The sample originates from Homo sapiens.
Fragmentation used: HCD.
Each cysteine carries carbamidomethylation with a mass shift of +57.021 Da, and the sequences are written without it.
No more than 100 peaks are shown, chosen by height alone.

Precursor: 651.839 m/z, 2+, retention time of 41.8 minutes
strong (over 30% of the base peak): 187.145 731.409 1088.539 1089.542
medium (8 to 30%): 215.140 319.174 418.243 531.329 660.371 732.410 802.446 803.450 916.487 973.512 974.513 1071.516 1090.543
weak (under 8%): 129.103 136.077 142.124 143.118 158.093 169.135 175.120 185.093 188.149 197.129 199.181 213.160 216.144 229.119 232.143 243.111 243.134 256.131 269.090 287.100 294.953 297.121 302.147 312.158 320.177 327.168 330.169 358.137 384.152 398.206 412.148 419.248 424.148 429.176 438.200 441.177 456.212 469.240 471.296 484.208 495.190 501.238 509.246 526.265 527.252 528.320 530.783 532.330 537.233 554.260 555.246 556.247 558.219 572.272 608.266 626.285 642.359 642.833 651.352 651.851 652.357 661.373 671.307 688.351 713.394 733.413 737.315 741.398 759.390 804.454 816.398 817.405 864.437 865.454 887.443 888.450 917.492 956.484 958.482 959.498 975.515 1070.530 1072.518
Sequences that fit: {"TIDGNAAELVSGR": "99%"}
PTMs: none | Molecular formula: C53H91N17O21 | Monoisotopic mass: 1301.6575 Da | Intensity explained: 89% | Order not fixed by the main ion series: T1-I2
Fragment ions:
- 187.15: a2
- 1088.54: y11
- 1089.54: y11 iso1
- 731.41: y7
- 973.51: y10
- 802.45: y8
- 660.37: y6
- 215.14: b2
- 531.33: y5
- 319.17: y3
- 732.41: y7 iso1
- 1090.54: y11 iso2
- 974.51: y10 iso1
- 418.24: y4
- 1071.52: y11-NH3
- 916.49: y9
- 803.45: y8 iso1
- 188.15: a2 iso1
- 661.37: y6 iso1
- 484.21: b5-NH3
- 330.17: b3
- 287.10: internal DGN
- 572.27: b6
- 175.12: y1
- 358.14: internal DGNA
- 532.33: y5 iso1
- 917.49: y9 iso1
- 1070.53: y11-H2O
- 232.14: y2
- 956.48: y10-NH3
- 554.26: b6-H2O
- 975.52: y10 iso2
- 555.25: b6-NH3
- 1072.52: y11-NH3 iso1
- 626.29: b7-NH3
- 197.13: b2-H2O
- 320.18: y3 iso1
- 804.45: y8 iso2
- 642.36: y6-H2O
- 733.41: y7 iso2
- 302.15: y3-NH3
- 229.12: internal ID
- 642.83: parent-H2O 2+
- 419.25: y4 iso1
- 312.16: b3-H2O
- 216.14: b2 iso1
- 158.09: y1-NH3
- 501.24: b5
- 213.16: internal LV
- 556.25: b6-NH3 iso1
- 243.11: internal GNA
- 243.13: internal EL
- 713.39: y7-H2O